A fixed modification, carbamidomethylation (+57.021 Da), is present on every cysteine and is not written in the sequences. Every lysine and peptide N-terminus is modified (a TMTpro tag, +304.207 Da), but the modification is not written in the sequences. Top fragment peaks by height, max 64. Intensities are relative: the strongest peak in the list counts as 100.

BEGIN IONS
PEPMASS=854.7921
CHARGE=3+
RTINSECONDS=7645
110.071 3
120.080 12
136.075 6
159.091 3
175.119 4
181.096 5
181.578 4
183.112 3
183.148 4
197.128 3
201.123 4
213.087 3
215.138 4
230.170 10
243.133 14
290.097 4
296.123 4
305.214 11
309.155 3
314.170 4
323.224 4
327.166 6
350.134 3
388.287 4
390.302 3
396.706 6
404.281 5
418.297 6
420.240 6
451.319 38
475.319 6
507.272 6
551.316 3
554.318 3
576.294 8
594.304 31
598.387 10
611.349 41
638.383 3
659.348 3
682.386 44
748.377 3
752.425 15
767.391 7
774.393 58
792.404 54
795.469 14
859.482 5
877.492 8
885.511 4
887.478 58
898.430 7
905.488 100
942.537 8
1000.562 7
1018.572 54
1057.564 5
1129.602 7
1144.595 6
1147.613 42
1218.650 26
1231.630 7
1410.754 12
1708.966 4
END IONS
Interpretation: DSSPTLLEALSSDFLACK (0.99)
PTMs: only the fixed ones
Monoisotopic mass: 2561.3544 Da
Intensity explained: 81%
Bonds covered: 16 of 17
Protein: E3 ubiquitin-protein ligase TRIM56 (Trim56, A0A0R4J0Q6)
Protein positions: 5-22
Precursor neutral mass: 2561.354 Da
Ions assigned:
m/z 451.32: y1
m/z 611.35: y2
m/z 682.39: y3
m/z 795.47: y4
m/z 942.54: y5
m/z 1057.56: y6
m/z 1144.60: y7
m/z 1231.63: y8
m/z 420.24: b1
m/z 507.27: b2
m/z 594.30: b3
m/z 792.40: b5
m/z 905.49: b6
m/z 1018.57: b7
m/z 1147.61: b8
m/z 1218.65: b9
m/z 576.29: b3-H2O
m/z 774.39: b5-H2O
m/z 887.48: b6-H2O
m/z 1000.56: b7-H2O
m/z 1129.60: b8-H2O
m/z 877.49: a6
m/z 183.11: int(LS-H2O)
m/z 197.13: int(TL-H2O)
m/z 201.12: int(LS)
m/z 215.14: int(TL)
m/z 243.13: int(LE)
m/z 290.10: int(SSD)
m/z 314.17: int(LEA)
m/z 350.13: int(SDF)
m/z 554.32: int(PTLLE)
m/z 120.08: immonium F
m/z 305.21: cleaved tag

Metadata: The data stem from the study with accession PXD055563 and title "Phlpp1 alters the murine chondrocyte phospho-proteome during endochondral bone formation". Source species: Mus musculus. Sample details: material: chondrocytes; extract: total protein (unenriched); fraction: 10. Digestion protease: trypsin. What were the spectra measured on? Orbitrap Fusion Lumos.